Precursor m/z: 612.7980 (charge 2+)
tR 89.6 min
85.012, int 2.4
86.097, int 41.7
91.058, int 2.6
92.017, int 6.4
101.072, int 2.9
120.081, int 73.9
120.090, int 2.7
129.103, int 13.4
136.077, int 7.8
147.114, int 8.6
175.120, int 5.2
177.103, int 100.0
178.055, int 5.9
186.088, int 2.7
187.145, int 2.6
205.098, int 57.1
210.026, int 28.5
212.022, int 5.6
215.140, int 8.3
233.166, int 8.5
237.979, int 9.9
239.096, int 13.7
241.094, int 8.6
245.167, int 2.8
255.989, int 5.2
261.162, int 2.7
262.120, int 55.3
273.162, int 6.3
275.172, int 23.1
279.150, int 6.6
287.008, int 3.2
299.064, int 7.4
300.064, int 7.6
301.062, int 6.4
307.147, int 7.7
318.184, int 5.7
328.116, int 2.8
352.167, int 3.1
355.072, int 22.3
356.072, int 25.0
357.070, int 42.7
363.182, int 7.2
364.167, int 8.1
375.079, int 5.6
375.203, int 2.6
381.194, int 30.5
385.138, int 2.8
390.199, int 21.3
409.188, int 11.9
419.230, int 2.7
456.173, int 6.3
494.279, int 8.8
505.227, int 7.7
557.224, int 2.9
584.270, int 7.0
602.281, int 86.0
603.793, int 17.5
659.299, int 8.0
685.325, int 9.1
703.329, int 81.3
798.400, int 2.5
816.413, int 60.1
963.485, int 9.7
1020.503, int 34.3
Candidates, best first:
1. GFGFITPDDGAK [high]
Formula: C56H81N13O18
Precursor error: -0.7 ppm
Matched intensity: 73%
Bond coverage: 9 of 11
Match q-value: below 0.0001
Order not fixed by the main ion series: G1-F2, G10-A11
Explained peaks: Imm-L/I = 86.10; Imm-F = 120.08; y(1)-H2O = 129.10; y(1) = 147.11; a(2) = 177.10; int IT-CO = 187.15; b(2) = 205.10; int IT = 215.14; int FI-CO = 233.17; int FI = 261.16; b(3) = 262.12; y(3) = 275.17; int GFI = 318.18; int PDD = 328.12; y(7)++ = 352.17; a(4) = 381.19; int PDDG = 385.14; y(4) = 390.20; b(4) = 409.19; int GFIT = 419.23; int PDDGA = 456.17; y(5) = 505.23; y(6)-H2O = 584.27; y(6) = 602.28; precursor-H2O++ = 603.79; y(7)-H2O = 685.33; y(7) = 703.33; y(8)-H2O = 798.40; y(8) = 816.41; y(9) = 963.49; y(10) = 1020.50

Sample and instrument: Protein digestion was performed with trypsin. Instrument for these spectra: Q Exactive.